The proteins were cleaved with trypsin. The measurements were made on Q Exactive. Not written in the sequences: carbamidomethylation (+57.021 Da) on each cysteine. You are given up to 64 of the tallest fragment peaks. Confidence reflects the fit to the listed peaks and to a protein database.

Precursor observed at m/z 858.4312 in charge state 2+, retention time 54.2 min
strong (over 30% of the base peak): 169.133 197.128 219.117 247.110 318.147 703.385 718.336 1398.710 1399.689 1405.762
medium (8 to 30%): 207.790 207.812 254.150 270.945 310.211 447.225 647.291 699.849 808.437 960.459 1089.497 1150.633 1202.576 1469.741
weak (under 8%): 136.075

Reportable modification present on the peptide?
Yes, as follows: oxidation on M1.

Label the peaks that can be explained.
- 169.133: internal PV-CO
- 197.128: internal PV
- 219.117: a2
- 247.110: b2
- 254.150: b3-CH4SO
- 310.211: internal PVL
- 318.147: b3
- 447.225: y4
- 647.291: y6
- 699.849: y13++
- 718.336: y7
- 960.459: y9
- 1089.497: y10
- 1202.576: y11
- 1398.710: y13
- 1469.741: y14

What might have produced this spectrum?
* M[+15.9949]VAPVLEEIAAENGEK: 0.99

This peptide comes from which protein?
Thioredoxin (RAM_47965, A0A9R0ULG7), residues 37 to 52.

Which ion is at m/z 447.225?
m/z 447.225 is assigned as y4, that is, the last 4 residues (NGEK), charge 1+.